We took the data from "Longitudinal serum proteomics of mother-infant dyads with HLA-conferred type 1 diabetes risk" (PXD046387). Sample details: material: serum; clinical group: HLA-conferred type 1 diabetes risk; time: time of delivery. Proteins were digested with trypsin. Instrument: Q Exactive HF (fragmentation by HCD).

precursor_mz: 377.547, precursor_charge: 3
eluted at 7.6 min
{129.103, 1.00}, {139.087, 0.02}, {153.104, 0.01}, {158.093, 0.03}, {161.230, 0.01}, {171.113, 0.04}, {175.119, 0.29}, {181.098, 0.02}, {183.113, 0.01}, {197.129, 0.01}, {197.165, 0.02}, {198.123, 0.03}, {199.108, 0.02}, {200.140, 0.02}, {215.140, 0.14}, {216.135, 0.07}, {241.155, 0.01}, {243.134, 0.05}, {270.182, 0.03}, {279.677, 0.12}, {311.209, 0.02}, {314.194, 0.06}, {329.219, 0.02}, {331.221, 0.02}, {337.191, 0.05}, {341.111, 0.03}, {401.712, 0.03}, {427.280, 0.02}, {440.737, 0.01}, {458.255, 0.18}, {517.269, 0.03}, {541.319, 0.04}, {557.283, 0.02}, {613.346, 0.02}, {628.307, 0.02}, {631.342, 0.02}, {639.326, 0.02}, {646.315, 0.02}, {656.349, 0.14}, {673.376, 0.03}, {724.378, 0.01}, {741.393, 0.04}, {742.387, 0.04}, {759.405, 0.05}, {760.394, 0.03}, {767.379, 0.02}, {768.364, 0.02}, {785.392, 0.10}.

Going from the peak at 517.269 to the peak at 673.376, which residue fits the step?
A gap of 156.107 fits arginine (R), residue mass 156.101.

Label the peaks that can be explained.
175.119 is y1 +R | 517.269 is y4 +VDQ | 673.376 is y5 +R | 337.191 is y5^2 | 760.394 is y6 +S | 458.255 is b4 | 158.093 is y1-NH3 | 656.349 is y5-NH3 | 742.387 is y6-H2O

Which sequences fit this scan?
KELSRVDQR 0.90